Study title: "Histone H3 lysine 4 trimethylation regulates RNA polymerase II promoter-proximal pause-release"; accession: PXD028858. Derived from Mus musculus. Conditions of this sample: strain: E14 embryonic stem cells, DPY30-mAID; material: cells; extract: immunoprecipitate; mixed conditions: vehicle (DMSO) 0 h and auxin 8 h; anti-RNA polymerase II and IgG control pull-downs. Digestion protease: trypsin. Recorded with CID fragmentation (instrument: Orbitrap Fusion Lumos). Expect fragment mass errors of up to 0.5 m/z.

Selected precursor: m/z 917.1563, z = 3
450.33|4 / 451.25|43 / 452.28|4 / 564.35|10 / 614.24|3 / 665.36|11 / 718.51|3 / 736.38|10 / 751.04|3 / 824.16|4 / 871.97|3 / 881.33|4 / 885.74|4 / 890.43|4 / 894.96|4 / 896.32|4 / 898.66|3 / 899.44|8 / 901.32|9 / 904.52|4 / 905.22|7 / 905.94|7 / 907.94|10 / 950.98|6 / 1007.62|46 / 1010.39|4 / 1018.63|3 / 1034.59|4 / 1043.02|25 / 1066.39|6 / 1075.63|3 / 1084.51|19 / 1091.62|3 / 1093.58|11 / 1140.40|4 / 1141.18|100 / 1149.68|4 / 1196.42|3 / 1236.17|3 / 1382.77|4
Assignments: y1 at 451.25; y2 at 564.35; y3 at 665.36; y4 at 736.38; y7 at 1091.62; y14²⁺ at 905.94; b7 at 1010.39; b9 at 1196.42; b11 at 1382.77; b15²⁺ at 950.98; b16²⁺ at 1007.62; b17²⁺ at 1043.02; b18²⁺ at 1093.58; y4-H2O at 718.51; b18-H2O²⁺ at 1084.51; b19-H2O²⁺ at 1141.18; y1 13C at 452.28
Top hit: [TMTpro]-YGEDGLAGESVEFQNLATLK[TMTpro]
Confidence: 99%
PTMs: a TMTpro tag on the N-terminus and a TMTpro tag on K20
Chemical formula: C110[13C]14H195N25[15N]4O40
Calculated monoisotopic mass: 2748.4467 Da
Error: +0.1 ppm
Backbone bonds with an ion: 10 of 19
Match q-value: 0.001
Protein match: DNA-directed RNA polymerase II subunit RPB1 (Polr2a, P08775)
Precursor neutral mass: 2748.447 Da
Order not fixed by the main ion series: Y1-L6, G8-E9, S10-V11, E12-F13, Q14-N15